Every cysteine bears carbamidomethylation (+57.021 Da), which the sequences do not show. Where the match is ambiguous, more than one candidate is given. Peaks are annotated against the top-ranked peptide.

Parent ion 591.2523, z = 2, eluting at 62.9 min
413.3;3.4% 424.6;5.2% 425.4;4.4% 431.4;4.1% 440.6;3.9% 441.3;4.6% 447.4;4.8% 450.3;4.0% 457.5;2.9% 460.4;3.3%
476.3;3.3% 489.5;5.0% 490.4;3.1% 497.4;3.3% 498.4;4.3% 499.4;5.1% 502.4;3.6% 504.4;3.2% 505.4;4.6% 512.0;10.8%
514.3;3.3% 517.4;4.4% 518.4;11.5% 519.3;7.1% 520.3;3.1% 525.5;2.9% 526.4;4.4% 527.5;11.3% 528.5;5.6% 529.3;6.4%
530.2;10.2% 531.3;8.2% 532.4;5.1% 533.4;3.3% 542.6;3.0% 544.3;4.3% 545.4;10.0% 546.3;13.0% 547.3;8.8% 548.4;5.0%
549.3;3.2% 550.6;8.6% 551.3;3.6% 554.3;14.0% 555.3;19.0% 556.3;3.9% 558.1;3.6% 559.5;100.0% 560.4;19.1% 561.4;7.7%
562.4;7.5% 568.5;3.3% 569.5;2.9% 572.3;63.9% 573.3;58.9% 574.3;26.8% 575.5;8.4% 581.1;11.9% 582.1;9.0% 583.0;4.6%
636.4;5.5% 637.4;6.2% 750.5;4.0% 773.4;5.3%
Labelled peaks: y3+ +M(+15.99)QR = 450.3, y5+ +HW = 773.4, b5+ = 546.3
Hits:
1. M(+15.99)GGFHWM(+15.99)QR (0.90)
Molecular formula: C51H72N16O13S2
Calculated monoisotopic mass: 1180.4906 Da
Explained intensity: 4%
Bond coverage: 3 of 8
Observed mass: 1180.490 Da

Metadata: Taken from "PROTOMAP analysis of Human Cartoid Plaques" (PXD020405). Sample from Homo sapiens. Sample conditions: material: carotid atherosclerotic plaque tissue; clinical group: carotid atherosclerosis; method: SDS-PAGE in-gel tryptic digest, label-free LC-MS/MS; fraction: gel band 16. The proteins had been digested by trypsin. Frag. method: CID. Fragment masses are of low resolution, good to about 0.5 m/z.